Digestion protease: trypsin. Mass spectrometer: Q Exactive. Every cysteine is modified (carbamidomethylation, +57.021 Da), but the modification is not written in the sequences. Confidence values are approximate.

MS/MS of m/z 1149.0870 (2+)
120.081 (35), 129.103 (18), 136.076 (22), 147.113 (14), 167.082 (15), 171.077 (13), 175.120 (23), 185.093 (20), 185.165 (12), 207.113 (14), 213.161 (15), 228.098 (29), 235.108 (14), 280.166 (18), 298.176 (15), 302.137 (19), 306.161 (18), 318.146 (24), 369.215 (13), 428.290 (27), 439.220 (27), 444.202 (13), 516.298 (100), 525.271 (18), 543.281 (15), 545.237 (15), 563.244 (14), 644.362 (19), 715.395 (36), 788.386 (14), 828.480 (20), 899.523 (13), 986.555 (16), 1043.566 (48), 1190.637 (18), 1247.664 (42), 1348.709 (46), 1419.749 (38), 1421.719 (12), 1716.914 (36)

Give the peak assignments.
y1 (175.12), y2 (306.16), y4 (516.30), y5 (644.36), y6 (715.40), y7 (828.48), y8 (899.52), y9 (986.56), y10 (1043.57), y11 (1190.64), y12 (1247.66), y13 (1348.71), y14 (1419.75), y17 (1716.91), b3-H2O (228.10), b6-H2O (563.24), internal SP-H2O (167.08), internal SP (185.09), internal SF-CO (207.11), internal SF (235.11), internal PSL-H2O (280.17), internal PSL (298.18), internal PSLA (369.22), imm. F (120.08)

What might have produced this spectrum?
GTSFTSPSLATGFGSALAQPIMR 99%

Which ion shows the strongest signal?
Peak at m/z 516.298, assigned y4: the last 4 residues (PIMR), charge 1+.

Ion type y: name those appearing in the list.
y1, y2, y4, y5, y6, y7, y8, y9, y10, y11, y12, y13, y14 and y17.

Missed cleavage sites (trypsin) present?
There are none.

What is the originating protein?
Proteasome subunit beta (pcb-7, Q7S0B8), residues 170 to 192.